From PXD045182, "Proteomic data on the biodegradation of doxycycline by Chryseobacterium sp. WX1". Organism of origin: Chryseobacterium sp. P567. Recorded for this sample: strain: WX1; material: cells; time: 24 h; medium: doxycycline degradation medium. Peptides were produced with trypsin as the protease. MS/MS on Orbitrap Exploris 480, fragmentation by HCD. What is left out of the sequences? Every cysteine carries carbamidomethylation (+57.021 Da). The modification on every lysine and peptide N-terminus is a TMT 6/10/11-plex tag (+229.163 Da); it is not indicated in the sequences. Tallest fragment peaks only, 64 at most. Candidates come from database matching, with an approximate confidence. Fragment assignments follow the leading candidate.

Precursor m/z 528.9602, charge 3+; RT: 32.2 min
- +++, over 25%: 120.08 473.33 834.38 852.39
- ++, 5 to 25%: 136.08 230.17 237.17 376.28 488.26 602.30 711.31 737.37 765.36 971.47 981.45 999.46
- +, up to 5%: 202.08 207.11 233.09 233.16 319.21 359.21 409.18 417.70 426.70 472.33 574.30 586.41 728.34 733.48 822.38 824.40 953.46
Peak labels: Imm-F (120.08); Imm-Y (136.08); cleaved tag (230.17); y2++ (237.17); b1+ (359.21); y1+ (376.28); y2+ (473.33); b2+ (488.26); a3+ (574.30); y3+ (586.41); b3+ (602.30); y4+ (733.48); a4+ (737.37); b4+ (765.36); a5+ (824.40); b5-H2O+ (834.38); b5+ (852.39); a6+ (971.47); b6-H2O+ (981.45); b6+ (999.46)
Possible peptides:
1. EENYSFIPK (confidence 99%)
Elemental formula: C68[13C]8H115N13[15N]2O21
Monoisotopic mass: 1583.8601 Da
Share of listed intensity explained: 91%
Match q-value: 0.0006
Order not fixed by the main ion series: none